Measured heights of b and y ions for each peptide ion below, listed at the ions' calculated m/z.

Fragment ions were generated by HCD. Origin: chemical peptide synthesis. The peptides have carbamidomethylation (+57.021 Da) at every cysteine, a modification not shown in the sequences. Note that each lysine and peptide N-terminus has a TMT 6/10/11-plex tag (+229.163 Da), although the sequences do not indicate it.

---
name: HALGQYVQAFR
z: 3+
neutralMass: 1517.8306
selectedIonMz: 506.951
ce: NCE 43
mz: [175.12,184.12,219.64,276.18,304.69,322.19,367.23,368.72,393.22,438.27,521.28,551.35,608.37,620.35,736.43,783.41,899.49,911.47,968.49]
intensity: [31.01,14.00,10.00,8.00,10.00,10.00,100.00,9.00,21.00,97.02,35.01,25.00,27.00,27.00,18.01,13.00,1.00,1.00,4.00]
annotation: ["y1","b1^2","b2^2","b3^2","b4^2","y2","b1","b5^2","y3","b2","y4","b3","b4","y5","b5","y6","b6","y7","y8"]

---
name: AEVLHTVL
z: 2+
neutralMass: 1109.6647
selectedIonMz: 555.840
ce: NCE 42
mz: [132.10,231.17,301.21,390.23,430.25,440.76,490.29,529.32,642.40,779.46]
intensity: [1.00,3.00,8.00,31.01,58.98,16.00,2.00,93.02,100.00,2.00]
annotation: ["y1","y2","b1","b5^2","b2","b6^2","b7^2","b3","b4","b5"]

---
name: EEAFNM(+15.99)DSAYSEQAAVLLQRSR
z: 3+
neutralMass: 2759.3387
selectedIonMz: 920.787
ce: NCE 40
mz: [175.12,262.15,273.66,330.20,359.21,386.74,418.25,436.28,471.80,488.26,507.31,546.31,559.29,571.34,635.86,659.39,679.38,706.36,760.91,772.48,796.43,820.40,839.95,871.55,897.46,942.58,967.44,1013.62,1141.68,1240.54,1357.75,1520.82,1678.89]
intensity: [34.01,20.00,3.00,4.00,40.99,7.00,6.00,3.00,9.00,64.01,9.00,8.00,100.00,30.00,14.00,10.00,18.01,93.02,13.00,14.00,16.00,83.98,91.99,11.00,12.00,16.00,4.00,16.00,11.00,11.00,8.00,3.00,2.00]
annotation: ["y1","y2","y4^2","y5^2","b1","y6^2","y3","y7^2","y8^2","b2","y9^2","y4","b3","y10^2","y11^2","y5","y12^2","b4","y13^2","y6","y14^2","b5","y15^2","y7","y16^2","y8","b6","y9","y10","b9","y12","y13","y15"]

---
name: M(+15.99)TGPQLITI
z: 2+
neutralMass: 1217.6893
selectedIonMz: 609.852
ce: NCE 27
mz: [132.10,233.15,346.23,377.21,459.32,478.25,535.27,760.39,873.47,986.55]
intensity: [5.48,83.55,5.48,4.11,4.11,2.74,21.92,89.03,100.00,54.78]
annotation: ["y1","y2","y3","b1","y4","b2","b3","b5","b6","b7"]

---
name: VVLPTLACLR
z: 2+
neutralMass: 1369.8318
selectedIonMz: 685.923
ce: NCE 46
mz: [175.12,288.20,329.24,428.31,448.23,519.27,541.39,632.35,638.44,733.40,739.49,830.46,852.58,923.61,943.54,1042.61]
intensity: [52.98,15.00,100.00,75.98,7.00,7.00,64.01,8.00,3.00,5.00,25.00,28.00,5.00,2.00,12.00,14.00]
annotation: ["y1","y2","b1","b2","y3","y4","b3","y5","b4","y6","b5","y7","b6","b7","y8","y9"]

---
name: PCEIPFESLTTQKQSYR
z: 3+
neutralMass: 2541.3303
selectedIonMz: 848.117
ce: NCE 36
mz: [175.12,487.25,553.27,616.30,677.39,720.90,729.38,785.43,907.49,910.53,964.03,973.50,995.54,1059.57,1102.54,1139.64,1184.62,1189.58,1240.68,1440.80,1813.96]
intensity: [36.35,9.09,9.09,63.62,9.09,27.27,100.00,9.09,45.46,9.09,9.09,18.18,9.09,9.09,18.18,18.18,27.27,18.18,18.18,9.09,18.18]
annotation: ["y1","b2","y4","b3","y9^2","y10^2","b4","y11^2","y13^2","y5","y14^2","b6","b13^2","b14^2","b7","y7","b16^2","b8","y8","y10","y13"]

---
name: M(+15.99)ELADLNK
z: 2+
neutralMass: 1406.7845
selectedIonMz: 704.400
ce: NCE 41
mz: [376.28,377.21,490.32,506.25,603.40,619.33,690.37,718.43,789.47,805.40,902.55,918.48,1031.59]
intensity: [71.00,10.00,54.98,10.00,100.00,5.00,2.00,34.01,35.01,7.00,20.00,1.00,16.00]
annotation: ["y1","b1","y2","b2","y3","b3","b4","y4","y5","b5","y6","b6","y7"]